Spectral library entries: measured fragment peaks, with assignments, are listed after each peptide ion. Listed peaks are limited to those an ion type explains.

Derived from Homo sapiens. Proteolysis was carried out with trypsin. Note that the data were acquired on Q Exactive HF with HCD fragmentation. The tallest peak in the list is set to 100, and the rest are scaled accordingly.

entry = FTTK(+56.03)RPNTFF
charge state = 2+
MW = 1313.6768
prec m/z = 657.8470
* [120.082,100] imm(F)
* [166.087,14] y1
* [212.104,4] PN internal
* [221.129,32] a2
* [231.113,7] b2-H2O
* [249.124,15] b2
* [313.155,13] y2
* [451.248,5] b7++
* [492.767,7] b8-H2O++
* [501.774,5] b8++
* [566.301,4] b9-H2O++
* [625.294,4] y5
* [690.397,10] b5
* [781.404,9] y6
* [873.501,6] a7
* [901.491,9] b7
* [965.524,11] y7
* [974.549,9] a8
* [984.532,8] b8-H2O
* [1002.539,13] b8
* [1066.573,30] y8
* [1149.609,6] b9
* [1167.620,9] y9
END
Probability: 0.90